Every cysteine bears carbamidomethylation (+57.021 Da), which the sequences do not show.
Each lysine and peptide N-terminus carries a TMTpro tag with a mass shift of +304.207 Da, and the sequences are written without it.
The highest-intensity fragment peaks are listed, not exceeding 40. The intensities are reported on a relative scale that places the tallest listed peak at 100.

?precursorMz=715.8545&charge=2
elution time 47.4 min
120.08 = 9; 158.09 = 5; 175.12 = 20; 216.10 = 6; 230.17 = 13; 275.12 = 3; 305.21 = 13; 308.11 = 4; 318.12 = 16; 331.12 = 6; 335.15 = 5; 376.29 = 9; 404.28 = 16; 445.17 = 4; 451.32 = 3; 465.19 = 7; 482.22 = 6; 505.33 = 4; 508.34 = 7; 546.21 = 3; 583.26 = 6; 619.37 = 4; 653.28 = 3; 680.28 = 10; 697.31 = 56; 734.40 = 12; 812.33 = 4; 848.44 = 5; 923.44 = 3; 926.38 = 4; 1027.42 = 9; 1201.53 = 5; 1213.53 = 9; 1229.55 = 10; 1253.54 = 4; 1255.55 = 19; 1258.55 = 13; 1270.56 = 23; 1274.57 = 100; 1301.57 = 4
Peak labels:
y1 +R	175.12
y2 +C	335.15
y3 +F	482.22
y4 +T	583.26
y5 +N	697.31
y6 +D	812.33
y7 +N	926.38
y8 +T	1027.42
b1 +V	404.28
b2 +T	505.33
b3 +N	619.37
b4 +D	734.40
b5 +N	848.44
y1-NH3	158.09
y2-NH3	318.12
y3-NH3	465.19
y5-NH3	680.28
a1	376.29
TN internal	216.10
FC internal	308.11
TND internal	331.12
TNDN internal	445.17
imm(F)	120.08
intact tag	305.21
Putative peptide: VTNDNTFCR (99%)
PTMs: only the fixed ones
Molecular formula: C53[13C]7H96N16[15N]2O20S
Precursor error: -0.0 ppm
Explained intensity: 52%
Backbone bonds with an ion: 8 of 8
Organism: Mus musculus
Precursor neutral mass: 1429.694 Da
Residues the ladder does not order: none

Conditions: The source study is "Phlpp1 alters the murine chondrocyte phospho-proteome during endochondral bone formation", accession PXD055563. The specimen is from Mus musculus. Conditions of this sample: material: chondrocytes; extract: total protein (unenriched); fraction: 11. The digesting enzyme was trypsin. MS/MS acquired on Orbitrap Fusion Lumos.